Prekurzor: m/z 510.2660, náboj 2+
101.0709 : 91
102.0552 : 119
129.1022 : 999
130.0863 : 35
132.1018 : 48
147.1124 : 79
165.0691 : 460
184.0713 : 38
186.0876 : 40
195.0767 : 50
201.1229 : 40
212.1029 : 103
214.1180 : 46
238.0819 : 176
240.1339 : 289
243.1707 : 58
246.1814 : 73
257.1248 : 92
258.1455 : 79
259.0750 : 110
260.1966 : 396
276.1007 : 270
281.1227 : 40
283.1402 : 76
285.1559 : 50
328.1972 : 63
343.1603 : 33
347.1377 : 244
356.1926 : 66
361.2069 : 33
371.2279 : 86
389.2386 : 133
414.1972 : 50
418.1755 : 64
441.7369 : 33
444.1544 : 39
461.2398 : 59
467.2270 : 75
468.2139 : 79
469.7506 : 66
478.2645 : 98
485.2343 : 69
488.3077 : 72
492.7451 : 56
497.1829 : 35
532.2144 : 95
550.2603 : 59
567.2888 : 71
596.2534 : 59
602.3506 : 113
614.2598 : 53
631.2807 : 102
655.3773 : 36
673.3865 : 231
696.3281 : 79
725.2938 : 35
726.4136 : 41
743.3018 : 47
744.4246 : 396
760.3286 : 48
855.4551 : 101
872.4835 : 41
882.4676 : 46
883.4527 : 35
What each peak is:
101.0709	imm. Q
102.0552	imm. E
132.1018	y1
186.0876	int AN
212.1029	b2-CH4SO
214.1180	int NV
240.1339	int EK-H2O
243.1707	y2-NH3
257.1248	int AAN
258.1455	int EK
259.0750	b2-NH3
260.1966	y2
276.1007	b2
283.1402	b3-CH4SO
285.1559	int ANV
343.1603	int NVE
347.1377	b3
356.1926	int AANV
371.2279	y3-H2O
389.2386	y3
414.1972	int ANVE
418.1755	b4
478.2645	precursor-CH4SO²⁺
488.3077	y4
532.2144	b5
567.2888	b6-CH4SO
602.3506	y5
614.2598	b6-NH3
631.2807	b6
655.3773	y6-H2O
673.3865	y6
696.3281	b7-CH4SO
726.4136	y7-H2O
743.3018	b7-NH3
744.4246	y7
760.3286	b7
855.4551	y8-NH3
872.4835	y8
Peptide call: M[Oxidation]QAANVEKL (99%)
PTMs: oxidation on M1; Elemental formula: C42H74N12O15S; Backbone bonds with an ion: 8 of 8; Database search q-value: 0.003; Source protein: Cold-shock protein (GXM18_07700, A0ABX6J5K1); Organism: Blautia producta; Precursor neutral mass: 1018.517 Da; Specificity: one end was not made by the enzyme; Residues the ladder does not order: none

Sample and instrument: The origin of the sample is Blautia producta ATCC 27340 = DSM 2950. These conditions combined YCFA or BHI medium, different pH values and supplements (yeast extract, short-chain fatty acids or LPS). Full proteomes and low-molecular-weight fractions (after acidic or basic depletion of large proteins) were analysed by bottom-up proteomics, and two conditions were also analysed by top-down proteomics. Conditions of this sample: strain: DSM 2950; genome: CP039126; material: cells; time: exponential phase; medium: YCFA; extract: low-molecular-weight fraction, basic depletion (ACN/TEAB). Protease: trypsin. Fragmentation technique: HCD.